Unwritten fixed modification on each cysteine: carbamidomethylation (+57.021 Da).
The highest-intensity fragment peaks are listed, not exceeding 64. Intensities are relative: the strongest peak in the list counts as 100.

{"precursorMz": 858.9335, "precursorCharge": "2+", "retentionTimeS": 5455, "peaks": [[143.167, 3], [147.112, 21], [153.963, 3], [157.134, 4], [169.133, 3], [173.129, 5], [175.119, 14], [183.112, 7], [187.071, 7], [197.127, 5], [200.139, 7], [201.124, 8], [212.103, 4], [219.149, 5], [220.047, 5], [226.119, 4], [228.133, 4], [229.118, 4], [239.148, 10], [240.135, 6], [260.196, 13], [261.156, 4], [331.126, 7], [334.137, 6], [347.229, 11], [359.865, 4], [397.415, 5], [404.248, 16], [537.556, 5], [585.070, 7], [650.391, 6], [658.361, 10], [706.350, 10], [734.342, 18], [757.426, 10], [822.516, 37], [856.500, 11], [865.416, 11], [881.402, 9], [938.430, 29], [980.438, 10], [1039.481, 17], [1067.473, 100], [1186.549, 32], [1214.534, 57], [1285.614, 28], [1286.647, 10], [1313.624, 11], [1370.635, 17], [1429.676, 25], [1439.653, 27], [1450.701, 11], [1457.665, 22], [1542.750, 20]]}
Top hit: VRDSFEFGEFVGSIK (0.99)
Elemental formula: C79H117N19O24; Calculated mass: 1715.8519 Da; Precursor error: +0.3 ppm; Share of listed intensity explained: 69%; Cleavages seen: 9 of 14; Neutral mass: 1715.852 Da; Stretches of unproven order: V1-E6
Peak labels: 1067.473 is b9, 1214.534 is b10, 1186.549 is a10, 938.430 is b8, 1285.614 is a11, 1439.653 is b13-H2O, 1429.676 is a13, 1457.665 is b13, 147.112 is y1, 734.342 is b6, 1039.481 is a9, 1370.635 is b12, 404.248 is y4, 260.196 is y2, 1313.624 is b11, 347.229 is y3, 706.350 is a6, 239.148 is b2-NH3, 881.402 is b7, 201.124 is int SI, 187.071 is int GE, 183.112 is int SI-H2O, 334.137 is int EFG, 650.391 is y6, 173.129 is int SI-CO

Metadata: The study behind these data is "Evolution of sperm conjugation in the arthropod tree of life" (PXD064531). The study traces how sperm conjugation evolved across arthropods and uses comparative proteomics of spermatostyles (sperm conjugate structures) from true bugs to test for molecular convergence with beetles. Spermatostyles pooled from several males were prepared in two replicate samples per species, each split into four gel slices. Sample details: organism: Cuerna striata; material: spermatostyles (pooled from several males); extract: SDS-PAGE gel slice, in-gel tryptic digest; fraction: gel slice 3. Enzyme used for proteolysis: trypsin. MS used: Orbitrap Fusion Lumos.